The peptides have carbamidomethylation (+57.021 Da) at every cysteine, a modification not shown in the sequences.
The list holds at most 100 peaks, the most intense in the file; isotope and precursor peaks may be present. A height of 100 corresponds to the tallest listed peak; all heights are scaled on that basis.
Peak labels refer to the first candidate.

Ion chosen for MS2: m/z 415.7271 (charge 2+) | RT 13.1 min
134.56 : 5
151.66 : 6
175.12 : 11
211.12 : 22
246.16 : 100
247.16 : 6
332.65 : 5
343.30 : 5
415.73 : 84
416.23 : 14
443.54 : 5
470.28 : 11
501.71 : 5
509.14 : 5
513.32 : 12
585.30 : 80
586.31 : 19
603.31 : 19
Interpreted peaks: {"175.12": "y1 +R", "246.16": "y2 +A", "603.31": "y5 +LED", "470.28": "b4", "585.30": "b5 +D", "211.12": "b2-NH3", "415.73": "prec^2", "247.16": "y2 isotope", "416.23": "prec^2 isotope", "586.31": "b5 isotope"}
Best match: ARLEDAR
ID confidence: 98%
Modifications: none | Formula: C33H59N13O12 | Theoretical neutral mass: 829.4406 Da | Error: -1.2 ppm | Backbone bonds with an ion: 4 of 6 | Precursor neutral mass: 829.440 Da | Residues the ladder does not order: A1-R2, L3-E4

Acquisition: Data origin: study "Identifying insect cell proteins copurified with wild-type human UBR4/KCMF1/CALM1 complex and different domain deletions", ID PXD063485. Species: Trichoplusia ni. Conditions of this sample: strain: High Five cells; material: purified recombinant human UBR4/KCMF1/CALM1 complex with copurified insect proteins; extract: HisTrap affinity and size-exclusion purification. Proteolytic enzyme: trypsin. Tandem mass spectra were obtained on Orbitrap Exploris 480 by means of HCD fragmentation.